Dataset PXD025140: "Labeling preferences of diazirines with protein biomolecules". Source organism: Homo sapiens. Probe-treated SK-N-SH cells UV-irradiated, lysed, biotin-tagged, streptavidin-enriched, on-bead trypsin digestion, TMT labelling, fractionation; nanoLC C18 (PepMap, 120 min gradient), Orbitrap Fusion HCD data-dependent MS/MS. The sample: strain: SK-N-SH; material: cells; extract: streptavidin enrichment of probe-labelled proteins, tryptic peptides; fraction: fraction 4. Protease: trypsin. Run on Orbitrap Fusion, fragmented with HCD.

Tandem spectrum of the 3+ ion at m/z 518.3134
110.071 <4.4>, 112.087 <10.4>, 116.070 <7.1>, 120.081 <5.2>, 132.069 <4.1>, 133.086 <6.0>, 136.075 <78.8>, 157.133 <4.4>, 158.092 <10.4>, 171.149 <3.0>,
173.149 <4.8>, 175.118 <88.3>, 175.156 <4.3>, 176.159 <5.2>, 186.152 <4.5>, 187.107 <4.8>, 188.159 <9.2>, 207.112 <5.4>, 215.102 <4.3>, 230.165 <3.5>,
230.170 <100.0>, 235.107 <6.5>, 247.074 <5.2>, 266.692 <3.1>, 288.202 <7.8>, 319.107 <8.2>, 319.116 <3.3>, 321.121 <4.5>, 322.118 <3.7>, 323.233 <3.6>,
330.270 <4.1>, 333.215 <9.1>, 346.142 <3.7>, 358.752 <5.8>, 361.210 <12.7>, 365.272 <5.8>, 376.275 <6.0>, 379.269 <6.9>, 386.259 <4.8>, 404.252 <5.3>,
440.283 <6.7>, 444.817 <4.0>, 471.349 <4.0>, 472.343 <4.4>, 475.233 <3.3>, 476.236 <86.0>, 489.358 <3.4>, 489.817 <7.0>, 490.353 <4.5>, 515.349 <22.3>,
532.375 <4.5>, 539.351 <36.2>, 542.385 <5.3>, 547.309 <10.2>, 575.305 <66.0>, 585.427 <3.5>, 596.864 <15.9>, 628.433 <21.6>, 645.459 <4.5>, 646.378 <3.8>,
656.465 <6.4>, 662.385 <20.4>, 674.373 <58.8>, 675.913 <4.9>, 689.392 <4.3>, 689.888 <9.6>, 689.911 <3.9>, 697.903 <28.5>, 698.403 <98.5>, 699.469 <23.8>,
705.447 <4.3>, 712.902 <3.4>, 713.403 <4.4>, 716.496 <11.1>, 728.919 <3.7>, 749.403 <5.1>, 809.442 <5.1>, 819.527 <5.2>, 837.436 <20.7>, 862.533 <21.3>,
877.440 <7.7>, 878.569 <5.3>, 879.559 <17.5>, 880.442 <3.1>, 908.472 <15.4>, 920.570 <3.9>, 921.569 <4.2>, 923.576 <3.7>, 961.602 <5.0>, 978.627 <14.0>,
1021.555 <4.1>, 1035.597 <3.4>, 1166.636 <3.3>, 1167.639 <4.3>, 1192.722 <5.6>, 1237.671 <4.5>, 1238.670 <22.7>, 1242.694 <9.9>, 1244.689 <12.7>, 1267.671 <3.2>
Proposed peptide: (+229.16)-MDVVYALK(+229.16)R [very strong, 99%]
Mods: a TMT 6/10/11-plex tag on the N-terminus and a TMT 6/10/11-plex tag on K8; Molecular formula: C65[13C]8H123N15[15N]2O17S; Bond coverage: 8 of 8; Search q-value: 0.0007; Taxon: Homo sapiens; Peptide ends: one end was not made by the enzyme; Order not fixed by the main ion series: none
Marked peaks:
m/z 175.118: y1 +R
m/z 532.375: y2 +K(+229.16)
m/z 266.692: y2^2+
m/z 645.459: y3 +L
m/z 323.233: y3^2+
m/z 716.496: y4 +A
m/z 358.752: y4^2+
m/z 879.559: y5 +Y
m/z 440.283: y5^2+
m/z 978.627: y6 +V
m/z 489.817: y6^2+
m/z 539.351: y7^2+ +V
m/z 1192.722: y8 +D
m/z 596.864: y8^2+
m/z 361.210: b1 +(+229.16)-M
m/z 476.236: b2 +D
m/z 575.305: b3 +V
m/z 674.373: b4 +V
m/z 837.436: b5 +Y
m/z 908.472: b6 +A
m/z 1021.555: b7 +L
m/z 689.911: b8^2+ +K(+229.16)
m/z 158.092: y1-NH3
m/z 515.349: y2-NH3
m/z 628.433: y3-NH3
m/z 699.469: y4-NH3
m/z 862.533: y5-NH3
m/z 961.602: y6-NH3
m/z 333.215: a1
m/z 547.309: a3
m/z 646.378: a4
m/z 809.442: a5
m/z 187.107: internal DV-CO
m/z 207.112: internal YA-CO
m/z 215.102: internal DV
m/z 235.107: internal YA
m/z 471.349: internal LK(+229.16)
m/z 542.385: internal ALK(+229.16)
m/z 705.447: internal YALK(+229.16)
m/z 112.087: R-NH3 immonium
m/z 136.075: Y immonium
m/z 230.170: cleaved tag